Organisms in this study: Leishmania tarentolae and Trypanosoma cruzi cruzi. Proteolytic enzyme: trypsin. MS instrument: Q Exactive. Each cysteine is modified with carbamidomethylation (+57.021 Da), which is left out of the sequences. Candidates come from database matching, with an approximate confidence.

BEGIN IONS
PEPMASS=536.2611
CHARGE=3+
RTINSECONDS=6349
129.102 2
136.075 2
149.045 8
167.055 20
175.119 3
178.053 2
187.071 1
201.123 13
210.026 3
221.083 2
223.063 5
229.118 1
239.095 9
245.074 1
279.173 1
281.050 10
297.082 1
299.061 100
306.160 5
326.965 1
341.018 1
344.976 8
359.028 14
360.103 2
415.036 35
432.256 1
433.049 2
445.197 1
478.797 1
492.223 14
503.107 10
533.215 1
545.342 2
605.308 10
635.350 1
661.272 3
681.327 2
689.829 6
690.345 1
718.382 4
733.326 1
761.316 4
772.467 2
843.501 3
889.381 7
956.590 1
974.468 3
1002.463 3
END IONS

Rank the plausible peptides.
1. DLSRCEQLLGEMR [very strong, 99%]

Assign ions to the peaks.
175.119 -> y1, 306.160 -> y2, 492.223 -> y4, 605.308 -> y5, 718.382 -> y6, 689.829 -> y11^2+, 229.118 -> b2, 761.316 -> b6, 889.381 -> b7, 445.197 -> b7^2+, 1002.463 -> b8, 681.327 -> y11-NH3^2+, 201.123 -> a2, 733.326 -> a6, 974.468 -> a8, 533.215 -> internal SRCE

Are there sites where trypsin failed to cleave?
n = 1; after R4.

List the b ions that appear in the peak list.
b2, b6, b7 and b8.

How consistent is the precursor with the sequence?
Theoretical m/z 536.2607; mass error +0.7 ppm.

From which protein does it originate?
Putative mitochondrial RNA binding complex 1 subunit (C3747_80g26, A0A2V2WL23, Trypanosoma cruzi), residues 159 to 171 (other genes whose proteins hold it: 2).